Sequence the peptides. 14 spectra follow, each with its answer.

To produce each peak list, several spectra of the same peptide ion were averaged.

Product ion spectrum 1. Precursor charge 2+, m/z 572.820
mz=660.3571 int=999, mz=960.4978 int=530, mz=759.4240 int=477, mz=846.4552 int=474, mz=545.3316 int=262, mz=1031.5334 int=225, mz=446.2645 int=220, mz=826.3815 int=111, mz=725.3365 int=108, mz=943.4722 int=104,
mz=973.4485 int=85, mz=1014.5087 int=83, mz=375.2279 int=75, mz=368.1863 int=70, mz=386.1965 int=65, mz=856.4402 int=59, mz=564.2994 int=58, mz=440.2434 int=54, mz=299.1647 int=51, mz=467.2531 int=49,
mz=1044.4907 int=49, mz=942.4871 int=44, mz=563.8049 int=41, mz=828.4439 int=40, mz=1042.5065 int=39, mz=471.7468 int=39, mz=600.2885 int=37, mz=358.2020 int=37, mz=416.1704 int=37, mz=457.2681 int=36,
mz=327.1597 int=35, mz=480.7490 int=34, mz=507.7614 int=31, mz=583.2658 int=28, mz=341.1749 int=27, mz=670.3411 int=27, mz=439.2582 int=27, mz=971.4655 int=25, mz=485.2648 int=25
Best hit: LANSVDVASLR
Match probability: 0.99
Not ruled out: none in contention
Modified residues: none
Matched intensity: 87%
Source protein: Cytochrome b-c1 complex subunit Rieske, mitochondrial (P49727)
Ions assigned: y3 at 375.2279, y4 at 446.2645, y5 at 545.3316, y6 at 660.3571, y7 at 759.4240, y8 at 846.4552, y9 at 960.4978, y9^2 at 480.7490, y10 at 1031.5334, b3 at 299.1647, b4 at 386.1965, b5 at 485.2648, b6 at 600.2885, y3-NH3 at 358.2020, y8-H2O at 828.4439, y9-H2O at 942.4871, y9-NH3 at 943.4722, y9-H2O^2 at 471.7468, y10-NH3 at 1014.5087, y10-NH3^2 at 507.7614, b4-H2O at 368.1863, b5-H2O at 467.2531, b6-NH3 at 583.2658, a5 at 457.2681, p-H2O^2 at 563.8049, p-NH3^2 at 564.2994, int(NSVD) at 416.1704

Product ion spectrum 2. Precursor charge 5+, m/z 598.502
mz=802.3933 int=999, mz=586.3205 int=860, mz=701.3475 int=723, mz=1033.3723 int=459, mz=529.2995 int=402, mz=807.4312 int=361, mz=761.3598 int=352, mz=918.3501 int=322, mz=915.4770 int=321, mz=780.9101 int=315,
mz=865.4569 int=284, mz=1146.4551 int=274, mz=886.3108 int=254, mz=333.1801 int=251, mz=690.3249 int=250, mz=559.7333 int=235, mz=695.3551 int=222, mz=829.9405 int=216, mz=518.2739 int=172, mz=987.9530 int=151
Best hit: IDMGC(+57.02)HIDGFIAVVAHTHVITN(+0.98)GPVTGR
Match probability: 0.90
Not ruled out: none in contention
Modified residues: carbamidomethylation on C5 and deamidation on N22
Matched intensity: 63%
Ions assigned: y3 at 333.1801, y5 at 529.2995, y6 at 586.3205, y7 at 701.3475, y8 at 802.3933, y9 at 915.4770, y13^2 at 695.3551, y16^2 at 829.9405, y17^2 at 865.4569, b10 at 1146.4551, b18^2 at 987.9530

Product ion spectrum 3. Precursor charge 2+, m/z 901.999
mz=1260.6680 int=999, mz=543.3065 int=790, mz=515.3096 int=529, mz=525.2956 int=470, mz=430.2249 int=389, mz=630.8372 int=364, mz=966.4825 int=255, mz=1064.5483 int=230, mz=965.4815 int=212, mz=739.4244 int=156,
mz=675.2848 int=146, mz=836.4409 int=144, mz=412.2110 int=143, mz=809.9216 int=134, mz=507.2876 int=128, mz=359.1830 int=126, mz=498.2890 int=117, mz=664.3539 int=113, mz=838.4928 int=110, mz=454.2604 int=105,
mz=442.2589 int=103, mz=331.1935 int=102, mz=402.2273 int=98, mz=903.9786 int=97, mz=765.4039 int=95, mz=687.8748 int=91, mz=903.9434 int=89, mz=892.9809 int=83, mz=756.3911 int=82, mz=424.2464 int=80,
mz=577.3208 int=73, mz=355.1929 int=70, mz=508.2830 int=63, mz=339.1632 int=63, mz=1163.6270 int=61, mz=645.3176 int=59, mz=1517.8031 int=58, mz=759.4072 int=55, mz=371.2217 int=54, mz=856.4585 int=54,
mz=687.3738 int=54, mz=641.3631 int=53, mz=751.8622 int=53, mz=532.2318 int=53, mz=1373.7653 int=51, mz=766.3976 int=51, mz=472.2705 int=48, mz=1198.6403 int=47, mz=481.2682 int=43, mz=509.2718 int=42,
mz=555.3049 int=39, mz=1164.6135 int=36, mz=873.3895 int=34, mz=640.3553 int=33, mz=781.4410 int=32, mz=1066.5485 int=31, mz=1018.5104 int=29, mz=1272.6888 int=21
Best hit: LATSGLPVVEATSFVSPK
Match probability: 0.99
Not ruled out: none in contention
Modified residues: none
Matched intensity: 74%
Ions assigned: y3 at 331.1935, y6 at 664.3539, y7 at 765.4039, y8 at 836.4409, y9 at 965.4815, y10 at 1064.5483, y12 at 1260.6680, y12^2 at 630.8372, y13^2 at 687.3738, y15 at 1517.8031, y15^2 at 759.4072, y16^2 at 809.9216, b5 at 430.2249, b6 at 543.3065, b7 at 640.3553, b8 at 739.4244, b9 at 838.4928, b4-H2O at 355.1929, b5-H2O at 412.2110, b6-H2O at 525.2956, a5 at 402.2273, a6 at 515.3096, p-H2O^2 at 892.9809, int(TSGL) at 359.1830, y7 M+1 at 766.3976, y9 M+1 at 966.4825

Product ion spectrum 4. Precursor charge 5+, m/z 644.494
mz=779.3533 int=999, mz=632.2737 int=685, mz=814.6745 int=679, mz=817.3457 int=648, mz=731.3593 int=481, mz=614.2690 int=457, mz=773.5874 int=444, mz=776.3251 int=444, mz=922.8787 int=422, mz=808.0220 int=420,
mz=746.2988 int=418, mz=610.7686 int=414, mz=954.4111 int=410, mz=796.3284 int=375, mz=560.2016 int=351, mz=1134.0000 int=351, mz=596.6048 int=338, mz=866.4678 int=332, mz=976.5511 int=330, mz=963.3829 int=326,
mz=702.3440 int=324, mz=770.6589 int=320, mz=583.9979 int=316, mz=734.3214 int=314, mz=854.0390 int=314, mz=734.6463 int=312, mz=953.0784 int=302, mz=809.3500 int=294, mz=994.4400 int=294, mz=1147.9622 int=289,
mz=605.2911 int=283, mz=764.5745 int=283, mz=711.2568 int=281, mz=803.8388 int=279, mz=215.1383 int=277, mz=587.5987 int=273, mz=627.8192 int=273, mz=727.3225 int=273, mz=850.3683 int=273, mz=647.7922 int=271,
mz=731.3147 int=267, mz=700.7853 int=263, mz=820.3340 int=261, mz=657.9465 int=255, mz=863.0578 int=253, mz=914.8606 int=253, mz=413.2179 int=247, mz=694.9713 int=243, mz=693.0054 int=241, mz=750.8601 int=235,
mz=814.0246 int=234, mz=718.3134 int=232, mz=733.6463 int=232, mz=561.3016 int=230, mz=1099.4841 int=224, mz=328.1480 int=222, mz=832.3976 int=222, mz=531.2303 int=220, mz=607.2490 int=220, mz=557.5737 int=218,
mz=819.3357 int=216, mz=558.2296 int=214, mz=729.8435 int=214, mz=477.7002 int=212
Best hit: KTDDATFLEDLKDHMDEFIHASMDEHK
Match probability: 0.90
Not ruled out: none in contention
Modified residues: none
Matched intensity: 34%
Ions assigned: y3 at 413.2179, y6 at 746.2988, y7 at 817.3457, y8 at 954.4111, y8^2 at 477.7002, y12^2 at 729.8435, y17^3 at 694.9713, y18^2 at 1099.4841, y19^3 at 776.3251, y20^3 at 814.0246, y21^3 at 863.0578, b5 at 531.2303, b6 at 632.2737, b7 at 779.3533, b15^3 at 587.5987, b22^3 at 854.0390, b3-NH3 at 328.1480, b6-H2O at 614.2690, b17-NH3^2 at 994.4400

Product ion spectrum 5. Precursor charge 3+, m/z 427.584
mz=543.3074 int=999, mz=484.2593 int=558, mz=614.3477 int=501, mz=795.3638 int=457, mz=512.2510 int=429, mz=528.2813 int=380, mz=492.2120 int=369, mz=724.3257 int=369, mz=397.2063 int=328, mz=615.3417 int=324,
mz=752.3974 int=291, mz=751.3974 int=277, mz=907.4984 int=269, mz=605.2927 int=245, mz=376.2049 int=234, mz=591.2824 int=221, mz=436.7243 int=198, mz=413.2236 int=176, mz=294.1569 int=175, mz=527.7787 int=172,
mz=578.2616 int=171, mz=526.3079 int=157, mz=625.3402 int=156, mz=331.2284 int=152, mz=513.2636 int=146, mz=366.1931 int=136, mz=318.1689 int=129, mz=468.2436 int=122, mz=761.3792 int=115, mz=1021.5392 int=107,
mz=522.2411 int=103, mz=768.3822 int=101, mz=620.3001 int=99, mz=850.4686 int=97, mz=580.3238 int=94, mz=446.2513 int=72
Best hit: IIFGVHAPDALK
Match probability: 0.99
Not ruled out: none in contention
Modified residues: none
Matched intensity: 42%
Ions assigned: y3 at 331.2284, y4 at 446.2513, y5 at 543.3074, y6 at 614.3477, y7 at 751.3974, y7^2 at 376.2049, y8 at 850.4686, y9 at 907.4984, y10^2 at 527.7787, b10 at 1021.5392, int(GVH) at 294.1569, int(PDAL) at 397.2063, y6 M+1 at 615.3417

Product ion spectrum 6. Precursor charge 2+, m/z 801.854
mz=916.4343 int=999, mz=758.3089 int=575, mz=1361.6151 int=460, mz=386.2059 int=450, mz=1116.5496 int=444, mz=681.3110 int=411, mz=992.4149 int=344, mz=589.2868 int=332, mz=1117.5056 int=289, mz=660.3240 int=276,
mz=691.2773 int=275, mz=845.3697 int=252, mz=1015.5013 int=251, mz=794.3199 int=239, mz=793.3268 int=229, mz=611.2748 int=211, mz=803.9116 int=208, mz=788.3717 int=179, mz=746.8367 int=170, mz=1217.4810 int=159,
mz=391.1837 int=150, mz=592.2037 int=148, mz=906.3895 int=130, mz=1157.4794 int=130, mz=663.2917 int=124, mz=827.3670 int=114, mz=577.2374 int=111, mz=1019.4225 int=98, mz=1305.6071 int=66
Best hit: KDFGYSFPC(+57.02)DGPGR
Match probability: 0.90
Not ruled out: none in contention
Modified residues: carbamidomethylation on C9
Matched intensity: 32%
Source protein: Photosystem I P700 chlorophyll a apoprotein A2 (psaB, P04967)
Ions assigned: y4 at 386.2059, y7 at 758.3089, y9 at 992.4149, b3 at 391.1837, b5 at 611.2748, b7 at 845.3697, b10 at 1217.4810, b7-H2O at 827.3670, p-NH3^2 at 793.3268

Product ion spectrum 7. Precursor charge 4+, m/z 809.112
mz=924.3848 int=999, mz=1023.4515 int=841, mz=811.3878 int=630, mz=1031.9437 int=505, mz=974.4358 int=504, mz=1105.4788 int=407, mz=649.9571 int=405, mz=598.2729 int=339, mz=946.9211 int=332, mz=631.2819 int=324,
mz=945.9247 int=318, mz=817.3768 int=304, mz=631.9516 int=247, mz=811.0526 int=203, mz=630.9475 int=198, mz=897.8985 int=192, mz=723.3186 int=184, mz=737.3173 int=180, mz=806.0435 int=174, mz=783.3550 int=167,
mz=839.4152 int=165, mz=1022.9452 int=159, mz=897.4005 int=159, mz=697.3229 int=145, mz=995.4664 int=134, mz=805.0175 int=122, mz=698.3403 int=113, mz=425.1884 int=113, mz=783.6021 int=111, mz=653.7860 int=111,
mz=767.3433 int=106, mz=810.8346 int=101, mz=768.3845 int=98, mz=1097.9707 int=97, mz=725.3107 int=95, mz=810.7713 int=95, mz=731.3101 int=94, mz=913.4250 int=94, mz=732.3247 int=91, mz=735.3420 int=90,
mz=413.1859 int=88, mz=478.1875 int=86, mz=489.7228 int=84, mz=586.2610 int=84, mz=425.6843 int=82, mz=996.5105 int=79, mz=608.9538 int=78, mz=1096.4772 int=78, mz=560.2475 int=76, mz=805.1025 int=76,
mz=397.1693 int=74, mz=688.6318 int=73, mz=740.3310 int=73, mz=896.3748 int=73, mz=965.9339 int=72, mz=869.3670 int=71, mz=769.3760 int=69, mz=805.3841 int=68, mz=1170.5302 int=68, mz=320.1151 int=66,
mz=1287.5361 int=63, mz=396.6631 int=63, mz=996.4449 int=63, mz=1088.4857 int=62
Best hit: HFQ(+0.98)FYSGGVFDGPC(+57.02)GSELDHGVAAVGYGSSK
Match probability: 0.90
Not ruled out: none in contention
Modified residues: deamidation on Q3 and carbamidomethylation on C14
Matched intensity: 48%
Ions assigned: y6 at 598.2729, y8 at 768.3845, y9 at 839.4152, y17^2 at 817.3768, y18^2 at 897.4005, y19^2 at 945.9247, y19^3 at 630.9475, y20^2 at 974.4358, y20^3 at 649.9571, y21^2 at 1031.9437, y22^2 at 1105.4788, y22^3 at 737.3173, b10^2 at 586.2610, y20-NH3^2 at 965.9339, y21-H2O^2 at 1022.9452, y21-NH3^2 at 1023.4515, y22-H2O^2 at 1096.4772, b6-H2O^2 at 397.1693, int(FDG) at 320.1151, y19^3 M+1 at 631.2819, y8 M+1 at 769.3760, y18^2 M+1 at 897.8985

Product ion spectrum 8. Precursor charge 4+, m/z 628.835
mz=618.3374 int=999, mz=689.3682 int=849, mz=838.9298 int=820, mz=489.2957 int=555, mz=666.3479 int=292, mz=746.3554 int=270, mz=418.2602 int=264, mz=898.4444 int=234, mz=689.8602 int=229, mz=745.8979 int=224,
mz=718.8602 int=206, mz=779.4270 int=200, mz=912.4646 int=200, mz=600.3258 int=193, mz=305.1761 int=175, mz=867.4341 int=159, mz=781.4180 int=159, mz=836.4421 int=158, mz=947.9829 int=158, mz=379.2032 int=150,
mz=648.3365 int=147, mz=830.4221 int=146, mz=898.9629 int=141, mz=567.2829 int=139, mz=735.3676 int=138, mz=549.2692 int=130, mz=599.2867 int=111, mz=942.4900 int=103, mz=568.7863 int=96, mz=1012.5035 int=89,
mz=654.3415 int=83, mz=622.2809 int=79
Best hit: IQHSTVLYLNHAIADFAEALASK
Match probability: 0.99
Not ruled out: none in contention
Modified residues: none
Matched intensity: 80%
Ions assigned: y3 at 305.1761, y4 at 418.2602, y5 at 489.2957, y6 at 618.3374, y7 at 689.3682, y8 at 836.4421, y16^2 at 867.4341, b3 at 379.2032, b5 at 567.2829, b6 at 666.3479, b7 at 779.4270, b8 at 942.4900, b13^2 at 745.8979, b14^2 at 781.4180, b15^2 at 838.9298, b16^2 at 912.4646, b17^2 at 947.9829, b18^2 at 1012.5035, y6-H2O at 600.3258, b5-H2O at 549.2692, b6-H2O at 648.3365, b15-NH3^2 at 830.4221

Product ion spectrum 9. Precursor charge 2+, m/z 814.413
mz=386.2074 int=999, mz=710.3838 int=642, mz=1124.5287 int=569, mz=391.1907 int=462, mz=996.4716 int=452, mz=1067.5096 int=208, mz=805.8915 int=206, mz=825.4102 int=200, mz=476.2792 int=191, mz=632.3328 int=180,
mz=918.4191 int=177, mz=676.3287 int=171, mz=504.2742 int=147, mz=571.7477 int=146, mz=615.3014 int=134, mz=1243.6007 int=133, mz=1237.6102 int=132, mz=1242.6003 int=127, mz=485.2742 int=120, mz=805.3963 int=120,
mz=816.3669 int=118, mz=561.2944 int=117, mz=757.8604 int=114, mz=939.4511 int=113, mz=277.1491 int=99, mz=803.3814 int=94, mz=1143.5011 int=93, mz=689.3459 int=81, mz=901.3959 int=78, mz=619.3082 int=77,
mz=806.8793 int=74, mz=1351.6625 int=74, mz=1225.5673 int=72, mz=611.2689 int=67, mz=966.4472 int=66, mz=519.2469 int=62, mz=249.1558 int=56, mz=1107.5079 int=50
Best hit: IYNLGAGNDPQVPNR
Match probability: 0.99
Not ruled out: none in contention
Modified residues: none
Matched intensity: 90%
Ions assigned: y3 at 386.2074, y4 at 485.2742, y6 at 710.3838, y7 at 825.4102, y8 at 939.4511, y9 at 996.4716, y10 at 1067.5096, y11 at 1124.5287, y12 at 1237.6102, y12^2 at 619.3082, y13 at 1351.6625, y13^2 at 676.3287, y14^2 at 757.8604, b2 at 277.1491, b3 at 391.1907, b4 at 504.2742, b5 at 561.2944, b6 at 632.3328, b7 at 689.3459, b9 at 918.4191, b12 at 1242.6003, y11-NH3 at 1107.5079, b6-NH3 at 615.3014, b9-NH3 at 901.3959, b12-NH3 at 1225.5673, a2 at 249.1558, a4 at 476.2792, p-H2O^2 at 805.3963, p-NH3^2 at 805.8915, b12 M+1 at 1243.6007

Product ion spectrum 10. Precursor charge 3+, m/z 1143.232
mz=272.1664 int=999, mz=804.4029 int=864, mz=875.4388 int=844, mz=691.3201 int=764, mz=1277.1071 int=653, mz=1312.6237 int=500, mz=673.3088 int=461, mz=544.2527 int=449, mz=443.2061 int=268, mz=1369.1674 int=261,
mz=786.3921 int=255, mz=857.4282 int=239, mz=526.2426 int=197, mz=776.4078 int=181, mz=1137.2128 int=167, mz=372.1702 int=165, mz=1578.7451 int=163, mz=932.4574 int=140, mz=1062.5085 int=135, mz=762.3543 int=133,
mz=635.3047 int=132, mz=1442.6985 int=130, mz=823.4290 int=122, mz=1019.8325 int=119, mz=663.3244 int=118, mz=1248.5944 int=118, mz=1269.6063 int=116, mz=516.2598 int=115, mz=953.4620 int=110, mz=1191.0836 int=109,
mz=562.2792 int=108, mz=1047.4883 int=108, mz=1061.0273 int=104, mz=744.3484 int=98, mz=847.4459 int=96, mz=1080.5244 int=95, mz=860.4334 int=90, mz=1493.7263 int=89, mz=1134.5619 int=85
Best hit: LEEATFLAGDNFTIADLSHLPYADHLVSDPR
Match probability: 0.90
Not ruled out: none in contention
Modified residues: none
Matched intensity: 92%
Ions assigned: y2 at 272.1664, y7 at 823.4290, y11 at 1269.6063, y11^2 at 635.3047, y15^2 at 860.4334, y17^2 at 953.4620, y21^2 at 1191.0836, y22^2 at 1248.5944, y23^2 at 1277.1071, y24^2 at 1312.6237, y25^2 at 1369.1674, y26^2 at 1442.6985, y29^3 at 1062.5085, b3 at 372.1702, b4 at 443.2061, b5 at 544.2527, b6 at 691.3201, b7 at 804.4029, b8 at 875.4388, b9 at 932.4574, b10 at 1047.4883, b29^2 at 1578.7451, b5-H2O at 526.2426, b6-H2O at 673.3088, b7-H2O at 786.3921, b8-H2O at 857.4282, a5 at 516.2598, a6 at 663.3244, a7 at 776.4078, a8 at 847.4459, p-H2O^3 at 1137.2128

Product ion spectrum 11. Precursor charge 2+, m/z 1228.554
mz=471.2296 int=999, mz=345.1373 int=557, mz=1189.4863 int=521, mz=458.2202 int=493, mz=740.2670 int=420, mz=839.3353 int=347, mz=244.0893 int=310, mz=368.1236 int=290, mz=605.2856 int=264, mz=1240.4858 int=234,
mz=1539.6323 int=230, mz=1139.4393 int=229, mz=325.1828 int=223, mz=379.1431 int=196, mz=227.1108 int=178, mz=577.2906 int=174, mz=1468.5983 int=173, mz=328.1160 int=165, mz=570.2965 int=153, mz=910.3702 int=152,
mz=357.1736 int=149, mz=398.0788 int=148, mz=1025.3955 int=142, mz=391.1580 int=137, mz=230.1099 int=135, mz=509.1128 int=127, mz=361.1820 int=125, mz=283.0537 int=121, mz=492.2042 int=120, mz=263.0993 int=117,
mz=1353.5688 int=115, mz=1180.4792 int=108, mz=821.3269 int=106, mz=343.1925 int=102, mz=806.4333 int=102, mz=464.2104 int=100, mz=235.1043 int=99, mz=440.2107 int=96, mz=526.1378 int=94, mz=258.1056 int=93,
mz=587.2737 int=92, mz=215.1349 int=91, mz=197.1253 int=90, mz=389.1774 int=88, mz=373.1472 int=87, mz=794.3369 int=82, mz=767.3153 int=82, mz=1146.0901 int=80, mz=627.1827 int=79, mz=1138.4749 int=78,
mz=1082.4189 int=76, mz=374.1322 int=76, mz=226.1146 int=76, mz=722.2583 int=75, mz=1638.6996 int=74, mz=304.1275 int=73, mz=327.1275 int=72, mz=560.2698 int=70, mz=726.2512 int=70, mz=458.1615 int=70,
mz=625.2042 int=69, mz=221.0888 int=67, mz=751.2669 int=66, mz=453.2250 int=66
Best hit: GYM(+15.99)VGNGVC(+57.02)DVTFDGNALVPFAH
Match probability: 0.90
Not ruled out: none in contention
Modified residues: oxidation on M3 and carbamidomethylation on C9
Matched intensity: 18%
Ions assigned: y2 at 227.1108, y4 at 471.2296, y5 at 570.2965, b2 at 221.0888, b3 at 368.1236, b8 at 794.3369, y4-H2O at 453.2250, b3-CH4SO at 304.1275

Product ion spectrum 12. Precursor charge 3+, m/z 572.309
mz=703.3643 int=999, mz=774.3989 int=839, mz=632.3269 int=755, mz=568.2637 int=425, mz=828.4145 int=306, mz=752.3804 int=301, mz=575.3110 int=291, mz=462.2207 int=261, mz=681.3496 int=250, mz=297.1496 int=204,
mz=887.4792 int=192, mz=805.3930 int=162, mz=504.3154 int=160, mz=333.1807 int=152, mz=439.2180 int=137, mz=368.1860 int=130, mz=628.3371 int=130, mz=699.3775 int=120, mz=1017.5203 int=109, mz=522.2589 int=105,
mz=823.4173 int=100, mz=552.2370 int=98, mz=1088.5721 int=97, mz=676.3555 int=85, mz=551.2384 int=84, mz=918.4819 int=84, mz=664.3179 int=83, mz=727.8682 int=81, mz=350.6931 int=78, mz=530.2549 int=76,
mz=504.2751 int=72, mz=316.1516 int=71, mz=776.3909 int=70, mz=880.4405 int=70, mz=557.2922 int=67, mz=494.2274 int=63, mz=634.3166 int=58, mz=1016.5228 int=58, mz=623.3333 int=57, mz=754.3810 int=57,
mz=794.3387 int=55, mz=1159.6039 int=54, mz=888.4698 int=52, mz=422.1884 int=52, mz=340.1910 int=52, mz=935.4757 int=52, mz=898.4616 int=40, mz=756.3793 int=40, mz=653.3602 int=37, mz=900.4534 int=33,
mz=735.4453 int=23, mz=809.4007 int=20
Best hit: LFPAQAAELAAGLEASR
Match probability: 0.99
Not ruled out: none in contention
Modified residues: none
Matched intensity: 67%
Ions assigned: y3 at 333.1807, y4 at 462.2207, y5 at 575.3110, y6 at 632.3269, y7 at 703.3643, y8 at 774.3989, y9 at 887.4792, y10 at 1016.5228, y15^2 at 727.8682, b5 at 557.2922, b6 at 628.3371, b7 at 699.3775, b8 at 828.4145, y3-NH3 at 316.1516, y8-H2O at 756.3793, b3-H2O at 340.1910, int(PAQ) at 297.1496, int(PAQA) at 368.1860, int(PAQAA) at 439.2180, int(PAQAAE) at 568.2637, y9 M+1 at 888.4698

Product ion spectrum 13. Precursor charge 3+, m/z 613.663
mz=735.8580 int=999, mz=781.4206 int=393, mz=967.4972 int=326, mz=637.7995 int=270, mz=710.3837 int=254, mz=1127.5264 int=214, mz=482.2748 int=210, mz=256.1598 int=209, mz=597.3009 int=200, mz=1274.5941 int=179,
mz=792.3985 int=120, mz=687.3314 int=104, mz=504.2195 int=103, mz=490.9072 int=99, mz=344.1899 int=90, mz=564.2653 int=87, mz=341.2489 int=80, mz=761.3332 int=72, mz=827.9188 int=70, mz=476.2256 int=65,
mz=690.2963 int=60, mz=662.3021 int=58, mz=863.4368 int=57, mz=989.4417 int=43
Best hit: IAALPVFC(+57.02)WALDHVAR
Match probability: 0.99
Not ruled out: none in contention
Modified residues: carbamidomethylation on C8
Matched intensity: 92%
Ions assigned: y4 at 482.2748, y5 at 597.3009, y6 at 710.3837, y7 at 781.4206, y8 at 967.4972, y9 at 1127.5264, y9^2 at 564.2653, y10 at 1274.5941, y10^2 at 637.7995, y11^2 at 687.3314, y12^2 at 735.8580, y13^2 at 792.3985, y14^2 at 827.9188, y15^2 at 863.4368, b3 at 256.1598, int(PVF) at 344.1899, int(PVFC(+57.02)) at 504.2195, int(PVFC(+57.02)W) at 690.2963, int(PVFC(+57.02)WA) at 761.3332

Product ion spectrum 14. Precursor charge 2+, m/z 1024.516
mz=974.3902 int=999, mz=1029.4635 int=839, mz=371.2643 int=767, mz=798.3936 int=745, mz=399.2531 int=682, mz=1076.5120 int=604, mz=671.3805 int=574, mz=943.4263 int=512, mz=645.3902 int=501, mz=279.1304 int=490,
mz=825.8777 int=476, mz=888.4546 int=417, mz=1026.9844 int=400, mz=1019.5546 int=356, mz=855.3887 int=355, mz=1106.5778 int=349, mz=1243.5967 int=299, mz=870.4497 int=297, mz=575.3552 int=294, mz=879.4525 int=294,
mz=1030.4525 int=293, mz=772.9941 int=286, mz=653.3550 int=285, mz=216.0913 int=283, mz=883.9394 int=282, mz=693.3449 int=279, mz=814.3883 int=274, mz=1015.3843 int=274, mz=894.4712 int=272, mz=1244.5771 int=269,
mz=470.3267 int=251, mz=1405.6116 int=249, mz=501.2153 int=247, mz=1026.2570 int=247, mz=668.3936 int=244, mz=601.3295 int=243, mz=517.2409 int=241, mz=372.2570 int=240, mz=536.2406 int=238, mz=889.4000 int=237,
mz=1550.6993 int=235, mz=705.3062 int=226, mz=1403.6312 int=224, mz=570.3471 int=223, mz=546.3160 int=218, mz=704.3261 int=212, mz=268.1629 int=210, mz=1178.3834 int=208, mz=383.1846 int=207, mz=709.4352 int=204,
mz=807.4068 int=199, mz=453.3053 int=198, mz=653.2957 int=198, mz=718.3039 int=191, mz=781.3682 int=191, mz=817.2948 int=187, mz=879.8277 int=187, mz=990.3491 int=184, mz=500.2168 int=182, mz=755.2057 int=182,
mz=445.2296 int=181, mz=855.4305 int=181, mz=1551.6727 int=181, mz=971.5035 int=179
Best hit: ITAIVFC(+57.02)TISSSDTEIYK
Match probability: 0.90
Not ruled out: none in contention
Modified residues: carbamidomethylation on C7
Matched intensity: 29%
Ions assigned: y5 at 653.3550, y7 at 855.3887, y9 at 1029.4635, y11 at 1243.5967, y12 at 1403.6312, y13 at 1550.6993, b4 at 399.2531, b6 at 645.3902, b9 at 1019.5546, b10 at 1106.5778, b3-H2O at 268.1629, b8-H2O at 888.4546, a4 at 371.2643, y9 M+1 at 1030.4525

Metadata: The sample originates from Zea mays. Fragmented using CID.